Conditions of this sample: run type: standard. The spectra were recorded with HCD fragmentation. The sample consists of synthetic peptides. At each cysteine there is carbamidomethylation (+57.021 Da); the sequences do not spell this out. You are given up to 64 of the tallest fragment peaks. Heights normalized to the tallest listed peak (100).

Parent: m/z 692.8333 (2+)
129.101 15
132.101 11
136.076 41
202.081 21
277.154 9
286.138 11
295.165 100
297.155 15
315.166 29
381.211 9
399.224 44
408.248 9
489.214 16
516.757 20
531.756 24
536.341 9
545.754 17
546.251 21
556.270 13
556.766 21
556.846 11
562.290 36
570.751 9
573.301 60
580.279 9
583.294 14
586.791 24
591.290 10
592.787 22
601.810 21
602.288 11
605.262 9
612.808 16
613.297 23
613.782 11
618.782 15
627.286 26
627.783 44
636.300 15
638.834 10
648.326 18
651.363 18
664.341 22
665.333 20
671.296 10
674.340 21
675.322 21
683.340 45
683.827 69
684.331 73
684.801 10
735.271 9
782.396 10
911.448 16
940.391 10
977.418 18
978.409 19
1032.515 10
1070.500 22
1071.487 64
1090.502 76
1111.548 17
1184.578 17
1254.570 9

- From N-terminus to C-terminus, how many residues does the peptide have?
  It contains 11 residues.

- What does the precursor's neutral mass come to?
  1383.652 Da, the result of (m/z minus 1.00728) times 2.

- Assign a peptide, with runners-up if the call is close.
  #1 NSICEMNKIYL: very high

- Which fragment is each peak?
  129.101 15 ?
132.101 11 y1
136.076 41 Imm-Y
202.081 21 b2
277.154 9 y2-H2O
286.138 11 ?
295.165 100 y2
297.155 15 b3-H2O
315.166 29 b3
381.211 9 ?
399.224 44 ?
408.248 9 y3
489.214 16 b8²⁺
516.757 20 ?
531.756 24 ?
536.341 9 y4
545.754 17 b9²⁺
546.251 21 b9²⁺ M+1
556.270 13 ?
556.766 21 ?
556.846 11 ?
562.290 36 ?
570.751 9 ?
573.301 60 ?
580.279 9 ?
583.294 14 y9-H2O²⁺
586.791 24 ?
591.290 10 ?
592.787 22 ?
601.810 21 ?
602.288 11 ?
605.262 9 ?
612.808 16 ?
613.297 23 ?
613.782 11 ?
618.782 15 ?
627.286 26 b10²⁺
627.783 44 ?
636.300 15 ?
638.834 10 ?
648.326 18 ?
651.363 18 ?
664.341 22 ?
665.333 20 ?
671.296 10 ?
674.340 21 ?
675.322 21 ?
683.340 45 ?
683.827 69 p-H2O²⁺
684.331 73 p-H2O²⁺ M+1
684.801 10 ?
735.271 9 ?
782.396 10 ?
911.448 16 ?
940.391 10 ?
977.418 18 b8
978.409 19 ?
1032.515 10 ?
1070.500 22 y8
1071.487 64 ?
1090.502 76 b9
1111.548 17 ?
1184.578 17 ?
1254.570 9 ?

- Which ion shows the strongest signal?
  The signal at m/z 295.165 corresponds to y2, namely the last 2 residues (YL), charge 1+.